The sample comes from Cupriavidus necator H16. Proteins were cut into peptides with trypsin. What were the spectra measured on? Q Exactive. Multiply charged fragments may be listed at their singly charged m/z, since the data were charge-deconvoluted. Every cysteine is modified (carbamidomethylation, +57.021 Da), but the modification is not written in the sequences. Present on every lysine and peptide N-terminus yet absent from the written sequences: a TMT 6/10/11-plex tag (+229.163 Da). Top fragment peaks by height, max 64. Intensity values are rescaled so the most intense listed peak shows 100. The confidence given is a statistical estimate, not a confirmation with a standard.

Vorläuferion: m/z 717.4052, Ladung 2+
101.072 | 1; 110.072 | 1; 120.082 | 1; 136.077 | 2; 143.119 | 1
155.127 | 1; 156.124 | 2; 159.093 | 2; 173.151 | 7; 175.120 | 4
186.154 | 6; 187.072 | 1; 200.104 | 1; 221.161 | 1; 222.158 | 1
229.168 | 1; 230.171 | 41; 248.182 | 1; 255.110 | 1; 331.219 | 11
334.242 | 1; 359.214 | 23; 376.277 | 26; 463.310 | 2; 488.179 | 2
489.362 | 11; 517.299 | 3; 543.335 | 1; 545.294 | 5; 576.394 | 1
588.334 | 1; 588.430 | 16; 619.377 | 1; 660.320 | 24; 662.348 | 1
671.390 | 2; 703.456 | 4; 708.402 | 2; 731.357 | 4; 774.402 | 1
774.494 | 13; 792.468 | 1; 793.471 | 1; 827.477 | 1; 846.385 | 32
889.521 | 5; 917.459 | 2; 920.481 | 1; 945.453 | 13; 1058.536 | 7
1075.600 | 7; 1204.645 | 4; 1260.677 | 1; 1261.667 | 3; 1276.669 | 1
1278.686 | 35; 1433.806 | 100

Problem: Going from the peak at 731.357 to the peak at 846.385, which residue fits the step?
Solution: The interval measures 115.028 and matches aspartate (D), residue mass 115.027.

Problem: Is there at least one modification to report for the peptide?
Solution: No, none.

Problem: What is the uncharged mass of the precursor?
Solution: 1432.796 Da, from (m/z − 1.00728) × 2.

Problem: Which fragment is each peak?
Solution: 159.09 -> Imm-W; 187.07 -> DA internal; 230.17 -> intact tag; 331.22 -> a1; 359.21 -> b1; 376.28 -> y1; 488.18 -> WDAD internal; 489.36 -> y2; 517.30 -> a2; 545.29 -> b2; 588.43 -> y3; 660.32 -> b3; 703.46 -> y4; 708.40 -> precursor-H2O++; 731.36 -> b4; 774.49 -> y5; 846.39 -> b5; 889.52 -> y6; 917.46 -> a6; 945.45 -> b6; 1058.54 -> b7; 1075.60 -> y7; 1433.81 -> precursor

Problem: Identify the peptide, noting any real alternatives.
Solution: EWDADVIK
How sure: very high, 99%

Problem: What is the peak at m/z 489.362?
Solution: At m/z 489.362: y2, corresponding to the last 2 residues (IK), charge 1+.

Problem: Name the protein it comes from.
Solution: UTP--glucose-1-phosphate uridylyltransferase (galU, Q0K840), residues 179 to 186.

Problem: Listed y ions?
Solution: y1, y2, y3, y4, y5, y6 and y7.